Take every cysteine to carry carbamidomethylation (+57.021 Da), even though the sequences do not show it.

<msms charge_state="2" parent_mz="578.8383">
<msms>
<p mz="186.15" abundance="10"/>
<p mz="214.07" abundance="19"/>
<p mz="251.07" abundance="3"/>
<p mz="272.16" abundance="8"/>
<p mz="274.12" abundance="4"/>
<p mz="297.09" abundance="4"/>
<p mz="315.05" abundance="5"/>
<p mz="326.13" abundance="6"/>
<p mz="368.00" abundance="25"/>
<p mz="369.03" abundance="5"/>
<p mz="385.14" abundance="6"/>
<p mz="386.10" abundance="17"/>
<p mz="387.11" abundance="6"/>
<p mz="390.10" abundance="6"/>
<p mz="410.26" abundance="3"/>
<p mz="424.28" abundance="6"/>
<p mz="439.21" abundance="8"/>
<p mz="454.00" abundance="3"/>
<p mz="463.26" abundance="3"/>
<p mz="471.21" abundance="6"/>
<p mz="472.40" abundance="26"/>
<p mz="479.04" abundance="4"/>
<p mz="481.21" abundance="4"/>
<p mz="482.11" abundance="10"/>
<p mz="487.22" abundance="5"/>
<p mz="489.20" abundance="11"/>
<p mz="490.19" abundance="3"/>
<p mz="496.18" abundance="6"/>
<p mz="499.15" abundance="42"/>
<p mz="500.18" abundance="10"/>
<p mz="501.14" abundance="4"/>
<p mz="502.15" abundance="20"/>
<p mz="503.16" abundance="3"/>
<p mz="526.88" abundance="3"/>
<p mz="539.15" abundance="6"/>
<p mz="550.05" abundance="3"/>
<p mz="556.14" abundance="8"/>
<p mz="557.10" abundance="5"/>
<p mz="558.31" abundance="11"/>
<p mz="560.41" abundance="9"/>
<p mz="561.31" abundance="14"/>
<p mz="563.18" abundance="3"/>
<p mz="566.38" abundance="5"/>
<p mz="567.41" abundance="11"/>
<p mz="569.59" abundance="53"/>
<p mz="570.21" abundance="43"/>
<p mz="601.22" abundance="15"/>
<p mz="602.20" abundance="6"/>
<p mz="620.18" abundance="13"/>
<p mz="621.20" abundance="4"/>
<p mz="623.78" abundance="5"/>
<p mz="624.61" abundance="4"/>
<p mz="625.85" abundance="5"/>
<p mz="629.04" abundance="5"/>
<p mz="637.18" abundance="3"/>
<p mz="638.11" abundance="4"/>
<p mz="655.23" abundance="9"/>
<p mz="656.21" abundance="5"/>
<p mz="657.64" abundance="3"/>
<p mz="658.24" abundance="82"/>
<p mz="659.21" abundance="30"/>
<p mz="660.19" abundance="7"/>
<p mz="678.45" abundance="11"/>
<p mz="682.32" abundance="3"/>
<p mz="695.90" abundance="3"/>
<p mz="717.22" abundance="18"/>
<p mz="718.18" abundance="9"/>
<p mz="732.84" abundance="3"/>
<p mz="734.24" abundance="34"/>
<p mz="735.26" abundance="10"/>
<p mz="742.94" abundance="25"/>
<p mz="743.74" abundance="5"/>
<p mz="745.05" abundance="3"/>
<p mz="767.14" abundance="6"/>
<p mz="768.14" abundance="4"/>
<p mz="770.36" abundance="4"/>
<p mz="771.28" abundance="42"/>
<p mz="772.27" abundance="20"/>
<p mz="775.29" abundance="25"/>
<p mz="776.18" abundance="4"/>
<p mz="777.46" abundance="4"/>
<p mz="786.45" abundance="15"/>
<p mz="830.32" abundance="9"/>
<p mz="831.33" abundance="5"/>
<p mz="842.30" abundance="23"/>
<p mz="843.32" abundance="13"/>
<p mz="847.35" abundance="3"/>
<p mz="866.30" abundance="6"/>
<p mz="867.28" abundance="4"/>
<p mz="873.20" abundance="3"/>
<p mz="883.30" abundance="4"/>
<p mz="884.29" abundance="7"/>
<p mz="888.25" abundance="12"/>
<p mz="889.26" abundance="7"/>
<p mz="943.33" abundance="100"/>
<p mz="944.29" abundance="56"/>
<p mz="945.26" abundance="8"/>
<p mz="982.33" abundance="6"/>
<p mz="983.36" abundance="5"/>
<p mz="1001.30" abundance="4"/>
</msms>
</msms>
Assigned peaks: y2 at 274.12, y3 at 387.11, y4 at 502.15, y5 at 601.22, y6 at 658.24, y7 at 771.28, y8 at 842.30, y9 at 943.33, y9^2 at 472.40, b2 at 214.07, b3 at 315.05, b4 at 386.10, b5 at 499.15, b6 at 556.14, b7 at 655.23, b8 at 770.36, b9 at 883.30, b10 at 982.33, b3-H2O at 297.09, b4-H2O at 368.00, b5-H2O at 481.21, b5-NH3 at 482.11, b6-NH3 at 539.15, b7-H2O at 637.18, b9-NH3 at 866.30, a5 at 471.21, p-H2O^2 at 569.59, b5 isotope at 500.18, y4 isotope at 503.16, y5 isotope at 602.20, b7 isotope at 656.21, y6 isotope at 659.21, y7 isotope at 772.27, y8 isotope at 843.32, b9-NH3 isotope at 867.28, y9 isotope at 944.29, b10 isotope at 983.36
Leading candidate: NVTAIGVDLVR (prob. 0.99)
Modifications: none; Calculated mass: 1155.6612 Da; Intensity explained: 58%; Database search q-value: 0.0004; Protein match: 5-methyltetrahydropteroyltriglutamate--homocysteine S-methyltransferase (KP509_12G086700, A0A8T2TNS2); Location: 364-374; Organism: Ceratopteris richardii

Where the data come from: The sample comes from Ceratopteris richardii. Sample conditions: run type: fraction series; material: frond extract; extract: native extract, size exclusion chromatography. The digesting enzyme was trypsin. MS used: Orbitrap Fusion. The fragment scans are low resolution (about ±0.5 m/z).